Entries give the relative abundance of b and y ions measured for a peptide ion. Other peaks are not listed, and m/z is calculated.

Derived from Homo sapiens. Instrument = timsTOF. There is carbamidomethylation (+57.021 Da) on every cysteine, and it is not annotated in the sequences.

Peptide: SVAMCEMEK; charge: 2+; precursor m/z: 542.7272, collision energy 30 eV
898.3467 : 100 [y7]
696.2691 : 73 [y5]
407.1959 : 45 [y3]
389.1853 : 28 [b4]
827.3096 : 26 [y6]
276.1554 : 24 [y2]
549.2159 : 21 [b5]
536.2385 : 17 [y4]
258.1448 : 16 [b3]
809.2991 : 14 [b7]
997.4152 : 13 [y8]
678.2585 : 12 [b6]

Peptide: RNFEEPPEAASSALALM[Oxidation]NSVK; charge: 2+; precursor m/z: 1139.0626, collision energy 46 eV
891.4968 : 100 [y8]
1141.5272 : 84 [b10]
333.2133 : 80 [y3]
778.4128 : 77 [y7]
1070.4901 : 66 [b9]
1315.5913 : 56 [b12]
594.2916 : 48 [y5]
962.5339 : 43 [y9]
1499.7125 : 41 [b14]
1386.6284 : 32 [b13]

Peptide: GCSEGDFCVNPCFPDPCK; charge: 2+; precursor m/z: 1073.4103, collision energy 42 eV
404.1962 : 100 [y3]
434.1340 : 84 [b4]
753.2509 : 63 [b7]
1012.3499 : 61 [b9]
1020.4277 : 59 [y8]
1126.3928 : 58 [b10]
616.2759 : 52 [y5]
1134.4707 : 50 [y9]
1393.5697 : 47 [y11]
606.1824 : 43 [b6]
913.2815 : 42 [b8]
1530.5447 : 36 [b13]
1223.4456 : 28 [b11]

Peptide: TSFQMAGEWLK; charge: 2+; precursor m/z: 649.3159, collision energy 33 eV
703.3774 : 100 [y6]
1109.5448 : 83 [y9]
962.4764 : 79 [y8]
464.2140 : 76 [b4]
336.1554 : 63 [b3]
575.3188 : 56 [y4]
1196.5769 : 56 [y10]
834.4178 : 38 [y7]
1151.5190 : 34 [b10]
632.3402 : 30 [y5]
595.2545 : 28 [b5]

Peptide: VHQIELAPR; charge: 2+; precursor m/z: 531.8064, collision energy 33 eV
365.1932 : 100 [b3]
888.4938 : 96 [b8]
698.4196 : 80 [y6]
791.4410 : 80 [b7]
237.1346 : 65 [b2]
585.3355 : 54 [y5]
456.2929 : 53 [y4]
963.5370 : 51 [y8]
343.2088 : 48 [y3]
826.4781 : 48 [y7]

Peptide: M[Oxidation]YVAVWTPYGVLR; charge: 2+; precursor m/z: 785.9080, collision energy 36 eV
410.1744 : 100 [b3]
481.2115 : 48 [b4]
580.2800 : 44 [b5]
704.4090 : 39 [y6]
991.5359 : 37 [y8]
805.4567 : 29 [y7]
311.1060 : 28 [b2]
766.3593 : 27 [b6]
1090.6044 : 20 [y9]
288.2030 : 19 [y2]
1260.7100 : 18 [y11]
1161.6415 : 17 [y10]
607.3562 : 12 [y5]
444.2929 : 11 [y4]
1423.7732 : 9 [y12]
867.4069 : 9 [b7]
1283.6129 : 8 [b11]
1127.5231 : 4 [b9]